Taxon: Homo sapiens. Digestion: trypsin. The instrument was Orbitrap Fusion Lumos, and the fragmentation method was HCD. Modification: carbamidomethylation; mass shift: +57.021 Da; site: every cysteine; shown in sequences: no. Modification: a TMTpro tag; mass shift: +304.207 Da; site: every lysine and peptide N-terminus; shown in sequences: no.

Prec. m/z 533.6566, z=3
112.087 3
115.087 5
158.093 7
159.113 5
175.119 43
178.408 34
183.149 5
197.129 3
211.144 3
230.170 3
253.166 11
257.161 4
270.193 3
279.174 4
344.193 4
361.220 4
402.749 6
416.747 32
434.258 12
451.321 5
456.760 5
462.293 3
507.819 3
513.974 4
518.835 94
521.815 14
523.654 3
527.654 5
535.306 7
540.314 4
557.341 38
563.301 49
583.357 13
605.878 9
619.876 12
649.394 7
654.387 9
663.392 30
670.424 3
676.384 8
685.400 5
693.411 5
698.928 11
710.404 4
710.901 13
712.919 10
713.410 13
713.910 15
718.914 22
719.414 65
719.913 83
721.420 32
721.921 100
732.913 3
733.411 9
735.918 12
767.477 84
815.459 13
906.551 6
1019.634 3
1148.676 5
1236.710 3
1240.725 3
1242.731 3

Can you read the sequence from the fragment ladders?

Precursor (3+) at m/z 533.6566: neutral mass 1597.948 Da.

From a start of water plus a proton (19.018), the y ions read from the C-terminal end:
y1 175.119: +156.101 = R
y3 361.220: +186.101 = a gap (could be S + V, in either order)
y5 557.341: +196.121 = a gap (could be P + V, in either order)
y6 670.424: +113.083 = L/I
y7 767.477: +97.053 = P
Mass difference, last y ion to MH+: 831.48 = an unassigned stretch

b series, N-terminal residue first, counted from a proton (1.007):
b1 434.258: +433.251 = E with the terminal +304.21
b2 563.301: +129.043 = E
b3 676.384: +113.083 = L/I

Between the cleavages of b 676.384 and y 767.477, by the precursor mass: 156.10 = R

That gives EELRPL(196.121 Da)(186.101 Da)R; these steps do not settle the rest. Any L could be I.

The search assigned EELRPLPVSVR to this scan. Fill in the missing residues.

196.121 Da is PV, whose residues add up to 196.121.
186.101 Da is SV, whose residues add up to 186.100.
Total: 1597.948 Da calculated, 1597.948 Da from the precursor.

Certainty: very high
Identified fragments: 518.84 is y9^2+; 767.48 is y7; 563.30 is b2; 175.12 is y1; 557.34 is y5; 416.75 is b4^2+; 663.39 is b9^2+; 521.82 is b6^2+; 815.46 is b4-NH3; 583.36 is y10^2+; 619.88 is b8^2+; 434.26 is b1; 712.92 is b10^2+; 654.39 is b9-H2O^2+; 676.38 is b3; 158.09 is y1-NH3; 535.31 is a2; 906.55 is y8-NH3; 183.15 is int PL-CO; 527.65 is p-H2O^3+; 1148.68 is y10-NH3; 456.76 is b5-NH3^2+; 344.19 is y3-NH3; 279.17 is y5^2+; 540.31 is y5-NH3; 257.16 is y2-NH3; 361.22 is y3; 670.42 is y6; 211.14 is int PL; 270.19 is int LR; 462.29 is y8^2+; 1019.63 is y9-NH3; 112.09 is Imm-R-NH3; 197.13 is int PV